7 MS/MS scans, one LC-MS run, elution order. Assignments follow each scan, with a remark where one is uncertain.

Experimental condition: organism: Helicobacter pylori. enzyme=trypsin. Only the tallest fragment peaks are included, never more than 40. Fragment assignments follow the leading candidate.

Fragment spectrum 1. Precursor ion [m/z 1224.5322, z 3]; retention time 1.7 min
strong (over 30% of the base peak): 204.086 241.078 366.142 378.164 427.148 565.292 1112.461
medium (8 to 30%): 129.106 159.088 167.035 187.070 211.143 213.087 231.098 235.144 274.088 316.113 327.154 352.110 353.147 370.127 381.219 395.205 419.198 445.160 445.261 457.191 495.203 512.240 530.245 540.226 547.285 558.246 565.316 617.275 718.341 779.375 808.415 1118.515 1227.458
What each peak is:
* 231.098 = a2
* 241.078 = b2-H2O
* 370.127 = b3-H2O
* 381.219 = y3
* 419.198 = internal PSFS
* 427.148 = b4-H2O
* 445.160 = b4
* 540.226 = b5-H2O
* 547.285 = y5-H2O
* 558.246 = b5
* 565.292 = y5
* 808.415 = y7
* 1112.461 = y10
* 1118.515 = y20(2+)
Suggested sequence: EEEGIYVDITTGEPLFSSADKYDSGC(+57.02)GWPSFSK
Confidence: toss-up
Runners-up: -

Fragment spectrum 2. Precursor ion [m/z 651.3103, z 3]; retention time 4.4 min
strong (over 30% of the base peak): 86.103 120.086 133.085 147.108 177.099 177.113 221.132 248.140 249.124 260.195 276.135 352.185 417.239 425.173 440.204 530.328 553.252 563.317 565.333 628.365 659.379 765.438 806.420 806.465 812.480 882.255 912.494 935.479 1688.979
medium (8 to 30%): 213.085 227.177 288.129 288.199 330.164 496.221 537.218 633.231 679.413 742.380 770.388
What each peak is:
* 177.099 = a1
* 248.140 = a2
* 260.195 = y2
* 276.135 = b2
* 496.221 = b4
* 553.252 = b5
* 565.333 = y5
* 765.438 = y7
Suggested sequence: (+57.02)-FAYGGVC(+57.02)NNFSIASFLK
Confidence: toss-up
Runners-up: -

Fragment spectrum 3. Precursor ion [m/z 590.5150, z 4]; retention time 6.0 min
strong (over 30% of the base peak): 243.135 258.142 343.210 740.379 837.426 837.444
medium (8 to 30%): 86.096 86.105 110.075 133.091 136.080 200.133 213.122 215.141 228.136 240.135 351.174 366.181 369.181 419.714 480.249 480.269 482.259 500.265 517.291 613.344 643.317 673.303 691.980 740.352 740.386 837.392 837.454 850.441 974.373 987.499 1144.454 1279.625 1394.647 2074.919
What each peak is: none
Suggested sequence: no peptide assigned

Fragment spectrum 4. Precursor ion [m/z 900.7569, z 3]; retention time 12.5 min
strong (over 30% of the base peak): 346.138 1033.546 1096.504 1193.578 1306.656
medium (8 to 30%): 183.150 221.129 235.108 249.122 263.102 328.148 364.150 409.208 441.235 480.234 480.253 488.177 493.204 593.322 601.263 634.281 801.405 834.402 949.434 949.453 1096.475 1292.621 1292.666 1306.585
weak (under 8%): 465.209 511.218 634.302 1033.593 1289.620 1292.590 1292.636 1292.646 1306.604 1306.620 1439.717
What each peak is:
* 183.150 = a2
* 441.235 = b4
* 634.302 = y5-H2O
Suggested sequence: LPTEAGFKAIEFDHLTN(+0.98)YFTNDR
Confidence: long shot
Runners-up: LPTEAGFKAIEFDHLTNYFTN(+0.98)DR - long shot; DLNM(+15.99)DC(+57.02)IIAEIKAQYDDVASRSR as its M+1 isotope - long shot; LPTEAGFKAIEFDHLTNYFTNDR as its M+1 isotope - long shot

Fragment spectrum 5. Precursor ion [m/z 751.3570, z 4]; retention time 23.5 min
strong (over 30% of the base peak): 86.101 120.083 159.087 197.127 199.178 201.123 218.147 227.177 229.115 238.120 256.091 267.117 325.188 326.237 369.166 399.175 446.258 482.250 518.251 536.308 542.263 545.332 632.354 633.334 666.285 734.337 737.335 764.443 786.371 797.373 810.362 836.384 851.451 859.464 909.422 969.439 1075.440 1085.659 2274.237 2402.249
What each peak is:
* 120.083 = imm F
* 159.087 = imm W
* 201.123 = y2-NH3
* 218.147 = y2
* 369.166 = b7(2+)
* 446.258 = y4
* 545.332 = y5
* 632.354 = y6
* 737.335 = b7
* 836.384 = b8
Suggested sequence: GGN(+0.98)AIWHVPC(+57.02)FAAFPSATENELSVLDAK
Confidence: toss-up
Runners-up: -

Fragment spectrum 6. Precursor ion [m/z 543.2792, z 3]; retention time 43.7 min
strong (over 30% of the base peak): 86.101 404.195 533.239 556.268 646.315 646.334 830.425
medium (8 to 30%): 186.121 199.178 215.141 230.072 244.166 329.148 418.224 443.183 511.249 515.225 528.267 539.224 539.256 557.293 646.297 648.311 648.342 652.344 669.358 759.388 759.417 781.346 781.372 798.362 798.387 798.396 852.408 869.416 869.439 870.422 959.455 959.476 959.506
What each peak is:
* 186.121 = a2
* 244.166 = y2
* 329.148 = b3
* 404.195 = y3
* 443.183 = b4
* 515.225 = y4-H2O
* 528.267 = y9-NH3(2+)
* 533.239 = y4
* 539.256 = b5-NH3
* 556.268 = b5
* 646.315 = y5
* 669.358 = b6
* 759.417 = y6
* 781.372 = b7-NH3
* 798.396 = b7
* 852.408 = b8-NH3
* 869.439 = b8
* 959.476 = y8
Suggested sequence: (+57.02)-GVDNLLEALLEC(+57.02)PK
Confidence: likely
Runners-up: -

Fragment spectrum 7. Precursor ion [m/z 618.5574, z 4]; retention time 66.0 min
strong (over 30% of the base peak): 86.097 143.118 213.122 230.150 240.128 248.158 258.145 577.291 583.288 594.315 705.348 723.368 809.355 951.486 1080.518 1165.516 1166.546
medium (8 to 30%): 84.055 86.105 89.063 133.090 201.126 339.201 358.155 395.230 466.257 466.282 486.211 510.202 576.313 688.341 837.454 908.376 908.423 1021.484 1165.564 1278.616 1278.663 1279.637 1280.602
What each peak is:
* 86.097 = imm L/I
* 143.118 = a1
* 230.150 = a2
* 248.158 = y2
* 258.145 = b2
* 339.201 = b3-H2O
* 395.230 = y3
* 466.257 = y4
* 576.313 = y5-H2O
* 577.291 = y5-NH3
* 583.288 = b10(2+)
* 594.315 = y5
* 705.348 = y6-H2O
* 723.368 = y6
* 951.486 = y8
* 1080.518 = y9
* 1165.564 = b10
* 1278.616 = b11
Suggested sequence: (+57.02)-LSVGIEHEQDLLEDLEQAFTK
Confidence: toss-up
Runners-up: LSVGIEH(+57.02)EQDLLEDLEQAFTK - long shot
The site of the modification is ambiguous.